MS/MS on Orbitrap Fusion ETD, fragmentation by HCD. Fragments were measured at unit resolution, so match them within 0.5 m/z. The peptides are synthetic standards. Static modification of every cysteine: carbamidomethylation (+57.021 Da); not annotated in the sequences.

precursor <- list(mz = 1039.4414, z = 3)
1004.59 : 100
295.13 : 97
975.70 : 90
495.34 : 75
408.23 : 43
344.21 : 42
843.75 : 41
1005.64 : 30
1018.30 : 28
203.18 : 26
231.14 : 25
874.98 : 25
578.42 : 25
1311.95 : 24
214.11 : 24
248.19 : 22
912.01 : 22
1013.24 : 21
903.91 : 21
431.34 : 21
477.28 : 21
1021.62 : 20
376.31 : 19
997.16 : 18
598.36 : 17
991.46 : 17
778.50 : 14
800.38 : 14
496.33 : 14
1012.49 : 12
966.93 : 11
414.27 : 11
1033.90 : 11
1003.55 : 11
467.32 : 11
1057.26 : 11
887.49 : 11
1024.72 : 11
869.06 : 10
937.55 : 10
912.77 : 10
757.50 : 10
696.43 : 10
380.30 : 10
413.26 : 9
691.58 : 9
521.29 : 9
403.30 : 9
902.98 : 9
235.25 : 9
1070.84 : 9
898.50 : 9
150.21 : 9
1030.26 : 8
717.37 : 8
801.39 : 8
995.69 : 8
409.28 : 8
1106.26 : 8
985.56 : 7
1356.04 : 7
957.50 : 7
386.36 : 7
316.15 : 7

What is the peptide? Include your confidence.
M(+15.99)M(+15.99)LSPDQAADSDHPSSAHSDPESLGGTDTK (secure)

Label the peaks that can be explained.
248.19	y2+
295.13	b2+
380.30	a3+
408.23	b3+
409.28	b3+ isotope
477.28	b4-H2O+
495.34	b4+
496.33	b4+ isotope
521.29	y5+
578.42	y6+
691.58	y7+
778.50	y8+
843.75	y17++
874.98	y26+++
887.49	b17++
902.98	y18-H2O++
912.01	y18++
957.50	b28+++
1004.59	y10+
1005.64	y10+ isotope
1013.24	y20++
1033.90	parent-H2O+++
1057.26	b20++
1070.84	y21++
1106.26	y22++
1311.95	y26++

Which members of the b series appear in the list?
b2, b3, b4, b17, b20 and b28.

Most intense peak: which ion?
The m/z 1004.59 peak is y10+, meaning the last 10 residues (PESLGGTDTK), charge 1+.

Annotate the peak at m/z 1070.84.
The peak at m/z 1070.84 belongs to y21++, i.e. the last 21 residues (DSDHPSSAHSDPESLGGTDTK), charge 2+.

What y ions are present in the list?
y2, y5, y6, y7, y8, y10, y17, y18, y20, y21, y22 and y26.